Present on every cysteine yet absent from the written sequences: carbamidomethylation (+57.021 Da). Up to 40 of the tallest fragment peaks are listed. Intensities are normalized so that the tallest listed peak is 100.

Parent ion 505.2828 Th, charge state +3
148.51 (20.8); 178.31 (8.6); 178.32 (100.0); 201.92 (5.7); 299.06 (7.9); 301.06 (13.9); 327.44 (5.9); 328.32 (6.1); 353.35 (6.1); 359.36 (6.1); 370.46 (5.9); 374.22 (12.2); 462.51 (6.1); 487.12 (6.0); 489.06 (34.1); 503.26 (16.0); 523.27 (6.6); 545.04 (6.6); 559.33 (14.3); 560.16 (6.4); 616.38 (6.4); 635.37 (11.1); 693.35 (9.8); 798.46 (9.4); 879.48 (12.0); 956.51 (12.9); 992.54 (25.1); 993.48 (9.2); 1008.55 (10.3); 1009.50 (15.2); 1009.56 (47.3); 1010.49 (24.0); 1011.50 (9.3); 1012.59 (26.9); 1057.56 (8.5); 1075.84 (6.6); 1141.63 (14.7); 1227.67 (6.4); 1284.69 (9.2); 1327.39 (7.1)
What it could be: {"RGGGLTAPALTEKDK": "99%"}
Modified residues: none | Formula: C64H112N20O22 | Precursor neutral mass: 1512.827 Da | Residues whose order the peaks leave open: R1-G2, G4-L5, A7-A9, L10-T11, D14-K15
Peak annotations: 1012.59 -> c11, 503.26 -> z4, 1141.63 -> c12, 559.33 -> c6, 956.51 -> z9, 374.22 -> z3, 635.37 -> c13++, 798.46 -> c9, 1284.69 -> z13, 1057.56 -> z10, 1227.67 -> z12

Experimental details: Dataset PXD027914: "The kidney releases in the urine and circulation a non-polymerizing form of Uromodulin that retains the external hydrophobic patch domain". Sample conditions: organism: Homo sapiens; method: Orbitrap Fusion Lumos, trypsin digest, EThcD. The peptides result from digestion with trypsin. Peptides were fragmented with EThcD.